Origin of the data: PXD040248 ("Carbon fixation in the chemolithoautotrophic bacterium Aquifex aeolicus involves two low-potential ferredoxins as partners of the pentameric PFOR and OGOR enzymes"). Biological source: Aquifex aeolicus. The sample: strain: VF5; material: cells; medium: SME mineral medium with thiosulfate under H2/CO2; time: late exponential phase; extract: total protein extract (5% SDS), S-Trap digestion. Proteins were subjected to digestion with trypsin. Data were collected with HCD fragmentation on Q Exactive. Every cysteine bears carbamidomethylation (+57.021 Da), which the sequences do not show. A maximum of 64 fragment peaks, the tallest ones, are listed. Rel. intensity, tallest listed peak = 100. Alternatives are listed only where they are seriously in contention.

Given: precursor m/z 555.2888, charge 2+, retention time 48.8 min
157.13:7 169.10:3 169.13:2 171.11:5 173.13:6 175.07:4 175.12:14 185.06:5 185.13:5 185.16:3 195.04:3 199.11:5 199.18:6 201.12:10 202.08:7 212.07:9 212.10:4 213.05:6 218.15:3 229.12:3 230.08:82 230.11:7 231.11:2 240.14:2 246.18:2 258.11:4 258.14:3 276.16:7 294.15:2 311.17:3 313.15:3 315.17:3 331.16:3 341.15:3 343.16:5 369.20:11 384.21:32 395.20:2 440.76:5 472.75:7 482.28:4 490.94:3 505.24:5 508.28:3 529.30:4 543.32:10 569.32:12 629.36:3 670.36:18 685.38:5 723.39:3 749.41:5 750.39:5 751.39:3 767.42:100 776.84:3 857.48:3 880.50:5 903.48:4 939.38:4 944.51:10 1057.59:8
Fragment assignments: y1 at 175.12 | y3 at 369.20 | y4 at 482.28 | y5 at 569.32 | y6 at 670.36 | y7 at 767.42 | y7^2 at 384.21 | y8 at 880.50 | y8^2 at 440.76 | b2 at 230.08 | b3 at 343.16 | y5-18^2 at 276.16 | y7-18 at 749.41 | y7-17 at 750.39 | b2-18 at 212.07 | b2-17 at 213.05 | a2 at 202.08 | a3 at 315.17 | int(IG) at 171.11 | int(SI-28) at 173.13 | int(PT) at 199.11 | int(SI) at 201.12 | int(SIG-18) at 240.14 | int(SIG) at 258.14
Assignment: DNLPTSIGHR, probability 99%
Modifications: none
Theoretical neutral mass: 1108.5625 Da
Mass error: +0.5 ppm
Intensity explained: 69%
Bonds covered: 7 of 9
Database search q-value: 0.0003
Source protein: Cytochrome c peroxidase (cpx, O66533)
Taxon: Aquifex aeolicus
Neutral mass: 1108.563 Da
Cleavage: one end was not made by the enzyme